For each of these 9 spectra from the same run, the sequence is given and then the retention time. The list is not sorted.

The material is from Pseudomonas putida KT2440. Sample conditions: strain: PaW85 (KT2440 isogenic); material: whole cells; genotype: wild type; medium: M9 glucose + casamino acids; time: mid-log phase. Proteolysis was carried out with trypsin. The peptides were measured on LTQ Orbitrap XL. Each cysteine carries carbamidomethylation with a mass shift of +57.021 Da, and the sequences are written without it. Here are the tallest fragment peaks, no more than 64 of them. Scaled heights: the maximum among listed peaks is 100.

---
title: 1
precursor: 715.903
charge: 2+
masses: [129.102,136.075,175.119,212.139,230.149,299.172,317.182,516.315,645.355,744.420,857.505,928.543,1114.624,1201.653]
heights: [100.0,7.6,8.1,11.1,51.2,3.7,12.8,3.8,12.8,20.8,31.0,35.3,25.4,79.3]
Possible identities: {"TKSWALVEVLER": 0.99}
Assigned peaks: {"y1": 175.119, "y4": 516.315, "y5": 645.355, "y6": 744.420, "y7": 857.505, "y8": 928.543, "y9": 1114.624, "y10": 1201.653, "b2": 230.149, "b3": 317.182, "b2-H2O": 212.139, "b3-H2O": 299.172}
RT: 172.6 min

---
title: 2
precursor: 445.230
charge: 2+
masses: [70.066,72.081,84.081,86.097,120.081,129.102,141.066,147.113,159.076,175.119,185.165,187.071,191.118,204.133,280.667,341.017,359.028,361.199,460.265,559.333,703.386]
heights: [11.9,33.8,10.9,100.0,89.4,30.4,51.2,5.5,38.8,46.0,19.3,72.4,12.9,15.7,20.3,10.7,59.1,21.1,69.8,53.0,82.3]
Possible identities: {"ADGSVVWR": 0.99}
Assigned peaks: {"y1": 175.119, "y2": 361.199, "y3": 460.265, "y4": 559.333, "y6": 703.386, "b2": 187.071, "a2": 159.076, "imm V": 72.081}
RT: 79.7 min

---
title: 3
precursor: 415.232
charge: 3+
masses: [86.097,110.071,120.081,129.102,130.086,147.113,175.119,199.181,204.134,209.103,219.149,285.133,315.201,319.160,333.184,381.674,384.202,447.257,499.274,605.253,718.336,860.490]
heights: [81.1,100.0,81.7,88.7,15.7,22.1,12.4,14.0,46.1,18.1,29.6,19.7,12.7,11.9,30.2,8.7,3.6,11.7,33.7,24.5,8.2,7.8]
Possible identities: {"VFHAGTALKDGK": 0.99}
Assigned peaks: {"y1": 147.113, "y2": 204.134, "y3": 319.160, "y4": 447.257, "y9": 860.490, "y10++": 499.274, "y10+++": 333.184, "b3": 384.202, "y1-H2O": 129.102, "y1-NH3": 130.086, "a2": 219.149, "int HA": 209.103, "int FH": 285.133, "imm L/I": 86.097, "imm H": 110.071, "imm F": 120.081}
RT: 43.2 min

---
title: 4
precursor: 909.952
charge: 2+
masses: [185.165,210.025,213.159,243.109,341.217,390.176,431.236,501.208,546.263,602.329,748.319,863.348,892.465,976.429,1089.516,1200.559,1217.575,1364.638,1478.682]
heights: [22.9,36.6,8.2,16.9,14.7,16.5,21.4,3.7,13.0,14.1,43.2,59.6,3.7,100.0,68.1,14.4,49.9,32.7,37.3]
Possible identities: {"LVQNFQILDSDDQQR": 0.99}
Assigned peaks: {"y3": 431.236, "y4": 546.263, "y6": 748.319, "y7": 863.348, "y8": 976.429, "y9": 1089.516, "y10": 1217.575, "y11": 1364.638, "y12": 1478.682, "b2": 213.159, "b3": 341.217, "b5": 602.329, "y10-NH3": 1200.559, "a2": 185.165, "int QN": 243.109, "int QNF": 390.176}
RT: 143.1 min

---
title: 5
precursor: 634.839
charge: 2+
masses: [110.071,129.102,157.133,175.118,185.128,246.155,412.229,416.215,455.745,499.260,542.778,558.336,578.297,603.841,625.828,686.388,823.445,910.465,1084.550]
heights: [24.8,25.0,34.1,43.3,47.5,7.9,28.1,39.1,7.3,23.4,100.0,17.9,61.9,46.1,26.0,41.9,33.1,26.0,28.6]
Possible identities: {"LASSSHQQALAR": 0.99}
Assigned peaks: {"y1": 175.118, "y2": 246.155, "y5": 558.336, "y6": 686.388, "y7": 823.445, "y7++": 412.229, "y8++": 455.745, "y9++": 499.260, "y10": 1084.550, "y10++": 542.778, "y11++": 578.297, "b2": 185.128, "a2": 157.133, "parent-H2O++": 625.828, "imm H": 110.071}
RT: 34.0 min

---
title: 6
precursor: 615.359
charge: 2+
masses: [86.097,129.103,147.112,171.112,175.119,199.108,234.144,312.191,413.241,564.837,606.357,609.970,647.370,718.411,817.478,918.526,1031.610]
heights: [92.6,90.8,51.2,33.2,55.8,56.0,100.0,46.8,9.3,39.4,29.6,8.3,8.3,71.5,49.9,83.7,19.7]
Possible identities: {"TPLTVAVAKDSK": 0.99}
Assigned peaks: {"y1": 147.112, "y2": 234.144, "y6": 647.370, "y7": 718.411, "y8": 817.478, "y9": 918.526, "y10": 1031.610, "y11++": 564.837, "b2": 199.108, "b3": 312.191, "b4": 413.241, "y1-H2O": 129.103, "a2": 171.112, "parent-H2O++": 606.357, "imm L/I": 86.097}
RT: 65.4 min

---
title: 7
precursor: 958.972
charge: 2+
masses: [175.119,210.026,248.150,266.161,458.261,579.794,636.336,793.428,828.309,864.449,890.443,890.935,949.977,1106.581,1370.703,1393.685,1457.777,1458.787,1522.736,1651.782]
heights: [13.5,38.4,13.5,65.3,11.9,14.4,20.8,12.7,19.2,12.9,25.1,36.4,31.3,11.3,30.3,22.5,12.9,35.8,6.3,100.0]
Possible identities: {"HKEESAEELAGFTEALR": 0.99}
Assigned peaks: {"y1": 175.119, "y7": 793.428, "y8": 864.449, "y10": 1106.581, "y13": 1393.685, "y14": 1522.736, "y15": 1651.782, "y16++": 890.443, "b2": 266.161, "b2-H2O": 248.150, "parent-H2O++": 949.977}
RT: 139.2 min

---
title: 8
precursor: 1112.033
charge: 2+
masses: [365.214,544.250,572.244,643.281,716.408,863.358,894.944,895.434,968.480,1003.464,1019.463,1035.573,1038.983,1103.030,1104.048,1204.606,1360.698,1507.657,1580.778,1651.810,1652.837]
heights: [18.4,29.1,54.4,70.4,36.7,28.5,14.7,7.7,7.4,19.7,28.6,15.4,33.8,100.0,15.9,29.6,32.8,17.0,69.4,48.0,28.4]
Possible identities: {"GTEFHAGYGVGMGKDHTLFAK": 0.99}
Assigned peaks: {"y3": 365.214, "y6": 716.408, "y11": 1204.606, "y13": 1360.698, "y15": 1580.778, "y16": 1651.810, "y17++": 894.944, "y18++": 968.480, "b5": 572.244, "b6": 643.281, "b8": 863.358, "b10": 1019.463, "b15": 1507.657, "b19++": 1003.464, "b20++": 1038.983, "a5": 544.250, "parent-H2O++": 1103.030}
RT: 111.5 min

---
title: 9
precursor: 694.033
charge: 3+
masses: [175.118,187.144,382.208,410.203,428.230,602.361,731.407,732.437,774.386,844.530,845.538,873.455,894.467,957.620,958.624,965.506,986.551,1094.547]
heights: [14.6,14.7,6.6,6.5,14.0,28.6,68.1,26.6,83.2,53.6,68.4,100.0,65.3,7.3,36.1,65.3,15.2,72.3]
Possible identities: {"FRQGLGDVIEAYEEVAKR": 0.90}
Assigned peaks: {"y1": 175.118, "y5": 602.361, "y6": 731.407, "y7": 894.467, "y8": 965.506, "y9": 1094.547, "b7": 774.386, "b8": 873.455, "b9": 986.551, "b8-H2O++": 428.230}
RT: 187.2 min